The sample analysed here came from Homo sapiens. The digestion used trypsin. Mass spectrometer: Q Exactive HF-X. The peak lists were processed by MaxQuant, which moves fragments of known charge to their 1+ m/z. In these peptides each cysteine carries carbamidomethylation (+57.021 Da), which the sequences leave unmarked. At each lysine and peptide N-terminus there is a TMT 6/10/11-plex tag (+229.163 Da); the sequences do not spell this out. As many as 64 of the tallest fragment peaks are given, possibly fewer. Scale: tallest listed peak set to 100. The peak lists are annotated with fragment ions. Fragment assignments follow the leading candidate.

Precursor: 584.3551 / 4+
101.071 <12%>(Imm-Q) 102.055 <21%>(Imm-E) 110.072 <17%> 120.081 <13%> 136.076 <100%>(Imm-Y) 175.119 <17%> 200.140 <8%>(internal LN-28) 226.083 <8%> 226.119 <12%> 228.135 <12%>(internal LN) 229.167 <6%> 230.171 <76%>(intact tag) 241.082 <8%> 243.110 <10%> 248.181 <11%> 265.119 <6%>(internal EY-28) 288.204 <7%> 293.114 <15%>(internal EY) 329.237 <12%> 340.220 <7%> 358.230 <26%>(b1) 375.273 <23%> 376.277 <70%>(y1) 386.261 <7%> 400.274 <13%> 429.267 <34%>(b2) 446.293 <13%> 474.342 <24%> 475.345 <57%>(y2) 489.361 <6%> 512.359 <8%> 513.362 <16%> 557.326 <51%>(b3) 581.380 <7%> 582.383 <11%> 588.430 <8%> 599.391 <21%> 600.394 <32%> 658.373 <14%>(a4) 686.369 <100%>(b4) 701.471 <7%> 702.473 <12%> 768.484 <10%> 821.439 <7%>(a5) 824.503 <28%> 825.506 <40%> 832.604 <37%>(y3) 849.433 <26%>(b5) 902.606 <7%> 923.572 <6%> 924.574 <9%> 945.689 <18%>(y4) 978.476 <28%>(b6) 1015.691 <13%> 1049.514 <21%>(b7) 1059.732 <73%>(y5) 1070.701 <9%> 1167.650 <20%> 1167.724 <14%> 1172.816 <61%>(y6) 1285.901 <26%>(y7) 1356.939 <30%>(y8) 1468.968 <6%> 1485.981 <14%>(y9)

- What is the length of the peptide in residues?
  14 residues in total.

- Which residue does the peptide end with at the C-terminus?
  Lysine (K)

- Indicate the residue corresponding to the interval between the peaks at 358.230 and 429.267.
  The observed gap, 71.037, agrees with the residue mass of alanine (A), 71.037.

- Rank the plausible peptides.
  QAQEYEALLNIKVK
Conf.: secure, 99%

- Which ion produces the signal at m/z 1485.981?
  Ion: y9. m/z: 1485.981. Corresponds to the last 9 residues (EALLNIKVK), charge 1+.